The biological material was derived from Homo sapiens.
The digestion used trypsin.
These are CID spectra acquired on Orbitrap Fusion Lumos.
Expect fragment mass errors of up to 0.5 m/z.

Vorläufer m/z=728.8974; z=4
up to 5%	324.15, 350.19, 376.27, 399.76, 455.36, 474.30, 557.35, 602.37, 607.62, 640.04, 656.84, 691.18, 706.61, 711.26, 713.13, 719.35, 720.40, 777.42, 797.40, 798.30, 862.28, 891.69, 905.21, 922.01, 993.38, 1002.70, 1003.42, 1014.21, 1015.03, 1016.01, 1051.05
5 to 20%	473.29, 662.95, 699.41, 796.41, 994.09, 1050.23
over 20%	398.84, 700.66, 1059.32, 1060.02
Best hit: (+229.16)-ADTTTPTTIDPIHEPPSLPPEPK(+229.16) (probable)
Formula: C125[13C]8H212N28[15N]2O42
Error: +0.7 ppm
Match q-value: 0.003
Taxon: Homo sapiens
Interpreted peaks:
376.27 y1
398.84 y5(2+)
473.29 y2
474.30 y2 13C
699.41 y4
796.41 y5
1002.70 b17(2+)
1050.23 b18-18(2+)
1059.32 b18(2+)